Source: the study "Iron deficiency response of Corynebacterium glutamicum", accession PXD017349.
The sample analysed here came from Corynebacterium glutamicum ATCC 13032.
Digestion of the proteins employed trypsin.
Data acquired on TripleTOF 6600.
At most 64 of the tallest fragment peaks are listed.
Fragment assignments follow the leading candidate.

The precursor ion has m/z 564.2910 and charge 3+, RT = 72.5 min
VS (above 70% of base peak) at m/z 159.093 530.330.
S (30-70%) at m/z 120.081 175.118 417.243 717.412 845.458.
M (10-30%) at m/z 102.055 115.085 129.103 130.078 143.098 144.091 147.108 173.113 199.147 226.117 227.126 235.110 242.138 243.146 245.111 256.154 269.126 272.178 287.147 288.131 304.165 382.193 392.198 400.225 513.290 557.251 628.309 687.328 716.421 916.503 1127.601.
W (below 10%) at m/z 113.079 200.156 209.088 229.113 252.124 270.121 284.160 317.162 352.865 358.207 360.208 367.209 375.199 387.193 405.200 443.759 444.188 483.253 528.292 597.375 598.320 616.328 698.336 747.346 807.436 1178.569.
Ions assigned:
  102.055 immonium E
  115.085 a2
  120.081 immonium F
  159.093 immonium W
  175.118 y1
  243.146 int NK
  304.165 y2
  367.209 b4-H2O
  400.225 y3-NH3
  417.243 y3
  513.290 b5
  530.330 y4
  628.309 b6
  716.421 y5
  845.458 y6
  916.503 y7
  1178.569 y9
Possible sequences:
  AANKQDFAEWILER (99%)
Chemical formula: C76H115N21O23 | Monoisotopic mass: 1689.8475 Da | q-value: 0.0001 | From protein: Alpha-1,4 glucan phosphorylase (Cgl1308, Q8NQW4) | Location: 507-520 | Order not fixed by the main ion series: A1-Q5